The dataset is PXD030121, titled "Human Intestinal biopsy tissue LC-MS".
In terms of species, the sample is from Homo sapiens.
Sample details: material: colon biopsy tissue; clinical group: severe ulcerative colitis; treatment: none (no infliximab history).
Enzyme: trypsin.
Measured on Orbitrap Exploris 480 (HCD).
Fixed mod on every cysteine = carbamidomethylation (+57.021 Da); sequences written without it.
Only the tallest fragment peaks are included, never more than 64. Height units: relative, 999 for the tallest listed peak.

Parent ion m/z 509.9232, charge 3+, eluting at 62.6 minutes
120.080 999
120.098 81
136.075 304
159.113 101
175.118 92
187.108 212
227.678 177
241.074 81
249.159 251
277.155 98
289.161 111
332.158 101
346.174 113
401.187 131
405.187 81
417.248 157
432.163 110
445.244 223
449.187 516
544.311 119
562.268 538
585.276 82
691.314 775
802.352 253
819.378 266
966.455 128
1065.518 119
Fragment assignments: 175.118 y1, 289.161 y2, 449.187 y3, 562.268 y4, 691.314 y5, 819.378 y6, 966.455 y7, 1065.518 y8, 277.155 b2, 432.163 y3-NH3, 802.352 y6-NH3, 401.187 y6-H2O²⁺, 346.174 b3-H2O, 445.244 b4-H2O, 544.311 b5-H2O, 249.159 a2, 159.113 int(SV-CO), 187.108 int(SV), 120.080 imm(F), 136.075 imm(Y)
Ranking:
  LYSVVFQEICNR (very high, 99%)
Modified residues: only the fixed ones
Monoisotopic mass: 1526.7551 Da
Mass error: -4.8 ppm
Explained intensity: 88%
Bond coverage: 9 of 11
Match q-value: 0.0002
Protein: Pseudouridine-5'-phosphatase (PUDP, Q08623)
Residues: 25-36
Species: Homo sapiens
Residues whose order the peaks leave open: L1-Y2, S3-V4